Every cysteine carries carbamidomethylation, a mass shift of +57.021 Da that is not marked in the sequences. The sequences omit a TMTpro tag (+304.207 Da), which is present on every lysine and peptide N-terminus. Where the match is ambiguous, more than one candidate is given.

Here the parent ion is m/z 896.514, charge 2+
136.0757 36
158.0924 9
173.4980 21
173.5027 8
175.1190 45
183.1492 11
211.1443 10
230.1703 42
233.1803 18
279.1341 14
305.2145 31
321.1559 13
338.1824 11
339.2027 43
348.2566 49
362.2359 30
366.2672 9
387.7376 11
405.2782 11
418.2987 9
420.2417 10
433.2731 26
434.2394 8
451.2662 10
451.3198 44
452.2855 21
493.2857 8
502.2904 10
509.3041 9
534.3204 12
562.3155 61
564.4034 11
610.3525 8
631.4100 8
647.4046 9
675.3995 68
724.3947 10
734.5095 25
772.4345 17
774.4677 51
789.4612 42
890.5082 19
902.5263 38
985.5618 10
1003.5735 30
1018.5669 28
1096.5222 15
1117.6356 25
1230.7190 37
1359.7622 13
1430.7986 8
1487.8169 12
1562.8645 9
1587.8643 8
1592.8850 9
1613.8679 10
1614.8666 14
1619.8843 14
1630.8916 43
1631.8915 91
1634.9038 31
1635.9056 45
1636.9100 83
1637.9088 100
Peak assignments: 136.0757: imm Y, 158.0924: y1-NH3, 175.1190: y1, 183.1492: internal PL-CO, 211.1443: internal PL, 305.2145: cleaved tag, 321.1559: y2-NH3, 338.1824: y2, 339.2027: internal PLQ, 362.2359: b1, 405.2782: a2, 433.2731: b2, 434.2394: y3-NH3, 451.2662: y3, 452.2855: internal PLQL, 534.3204: a3, 562.3155: b3, 647.4046: a4, 675.3995: b4, 772.4345: y6-NH3, 774.4677: b5, 789.4612: y6, 890.5082: y7, 902.5263: b6, 985.5618: b7-H2O, 1003.5735: b7, 1018.5669: y8, 1117.6356: y9, 1230.7190: y10, 1359.7622: y11, 1430.7986: y12
Likeliest peptide: GAELVQTPLQLYR (0.99)
Modifications: only the fixed ones; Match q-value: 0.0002; Taxon: Rattus norvegicus

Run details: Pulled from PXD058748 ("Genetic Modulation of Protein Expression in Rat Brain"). The origin of the sample is Rattus norvegicus. Sample details: material: whole brain. Enzyme used for proteolysis: trypsin. Fragment spectra were generated by HCD and measured on Orbitrap Fusion.